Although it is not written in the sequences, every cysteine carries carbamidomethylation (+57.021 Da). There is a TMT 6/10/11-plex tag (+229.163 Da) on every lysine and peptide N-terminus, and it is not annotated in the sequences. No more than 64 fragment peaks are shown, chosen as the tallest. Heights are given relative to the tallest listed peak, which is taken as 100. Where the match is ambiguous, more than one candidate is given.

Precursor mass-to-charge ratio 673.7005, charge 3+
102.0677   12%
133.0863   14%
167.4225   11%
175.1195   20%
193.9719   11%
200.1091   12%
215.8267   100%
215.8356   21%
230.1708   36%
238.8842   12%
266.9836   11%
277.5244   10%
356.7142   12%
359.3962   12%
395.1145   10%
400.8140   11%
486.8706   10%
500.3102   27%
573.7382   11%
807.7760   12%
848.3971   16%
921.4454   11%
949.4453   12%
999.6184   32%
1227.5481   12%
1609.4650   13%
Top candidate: GSGASSGDTAPAADKLR
Confidence: high, 90%
PTMs: only the fixed ones
Chemical formula: C78[13C]8H145N23[15N]2O30
Precursor mass error: -0.1 ppm
Matched intensity: 33%
Species: Homo sapiens
Order not fixed by the main ion series: G1-D8, P11-L16
Ion assignments: 175.1195 (y1); 230.1708 (tag ion); 500.3102 (y7 2+); 848.3971 (b8); 921.4454 (a9); 949.4453 (b9); 999.6184 (y7)

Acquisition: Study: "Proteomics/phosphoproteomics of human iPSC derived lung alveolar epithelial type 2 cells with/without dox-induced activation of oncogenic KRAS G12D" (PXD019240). The sample analysed here came from Homo sapiens. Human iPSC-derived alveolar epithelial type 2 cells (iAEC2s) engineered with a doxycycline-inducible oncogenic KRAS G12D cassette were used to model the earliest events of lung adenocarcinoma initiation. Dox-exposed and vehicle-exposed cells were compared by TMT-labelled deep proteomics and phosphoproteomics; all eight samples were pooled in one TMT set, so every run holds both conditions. Sample conditions: strain: iPSC line with NKX2-1 GFP and SFTPC tdTomato reporters; material: iPSC-derived alveolar epithelial type 2 cells; genotype: doxycycline-inducible KRAS G12D in AAVS1; extract: whole proteome; tmt mix: doxycycline vs vehicle. Digestion protease: trypsin. The data come from Q Exactive HF-X. Fragments with a clear isotope pattern were recalculated as singly charged ions.